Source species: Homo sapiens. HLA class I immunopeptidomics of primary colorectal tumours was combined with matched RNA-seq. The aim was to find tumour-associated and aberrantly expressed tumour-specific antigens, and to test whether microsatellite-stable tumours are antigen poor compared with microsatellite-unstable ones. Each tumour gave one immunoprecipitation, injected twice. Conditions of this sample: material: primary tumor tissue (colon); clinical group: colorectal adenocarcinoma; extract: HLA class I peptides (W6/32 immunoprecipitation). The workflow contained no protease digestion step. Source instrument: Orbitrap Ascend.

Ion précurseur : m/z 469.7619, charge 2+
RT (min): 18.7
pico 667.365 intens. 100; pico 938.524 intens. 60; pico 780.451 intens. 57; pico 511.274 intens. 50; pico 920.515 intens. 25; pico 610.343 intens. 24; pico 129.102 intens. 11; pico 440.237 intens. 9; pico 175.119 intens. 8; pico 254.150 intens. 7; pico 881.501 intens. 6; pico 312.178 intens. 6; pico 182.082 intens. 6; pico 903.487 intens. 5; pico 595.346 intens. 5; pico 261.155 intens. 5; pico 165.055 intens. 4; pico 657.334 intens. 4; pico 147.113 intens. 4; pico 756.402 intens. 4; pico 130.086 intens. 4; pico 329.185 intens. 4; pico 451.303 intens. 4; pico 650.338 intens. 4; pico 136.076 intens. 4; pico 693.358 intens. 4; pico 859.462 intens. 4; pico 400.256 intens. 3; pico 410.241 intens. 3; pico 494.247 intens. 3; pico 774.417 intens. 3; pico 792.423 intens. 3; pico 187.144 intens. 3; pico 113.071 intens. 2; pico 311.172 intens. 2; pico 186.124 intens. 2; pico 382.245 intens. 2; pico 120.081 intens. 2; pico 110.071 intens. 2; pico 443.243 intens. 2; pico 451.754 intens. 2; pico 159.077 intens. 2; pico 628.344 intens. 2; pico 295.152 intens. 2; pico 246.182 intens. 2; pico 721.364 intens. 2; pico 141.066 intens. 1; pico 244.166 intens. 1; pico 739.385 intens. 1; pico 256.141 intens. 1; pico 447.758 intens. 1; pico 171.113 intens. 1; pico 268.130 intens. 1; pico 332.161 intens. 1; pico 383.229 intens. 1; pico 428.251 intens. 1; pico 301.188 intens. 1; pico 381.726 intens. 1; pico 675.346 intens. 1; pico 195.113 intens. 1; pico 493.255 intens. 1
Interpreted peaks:
- 175.12: y1
- 312.18: y2
- 440.24: y3
- 511.27: y4
- 256.14: y4^2+
- 610.34: y5
- 667.37: y6
- 780.45: y7
- 881.50: y8
- 159.08: b2
- 329.19: b4
- 428.25: b5
- 295.15: y2-NH3
- 494.25: y4-NH3
- 650.34: y6-NH3
- 141.07: b2-H2O
- 254.15: b3-H2O
- 311.17: b4-H2O
- 410.24: b5-H2O
- 244.17: a3
- 301.19: a4
- 400.26: a5
- 938.52: precursor
- 171.11: LG internal
- 110.07: imm(H)
Peptide call: GTLGVAQHR (99%)
Backbone bonds with an ion: 8 of 8; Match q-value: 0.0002; Organism: Homo sapiens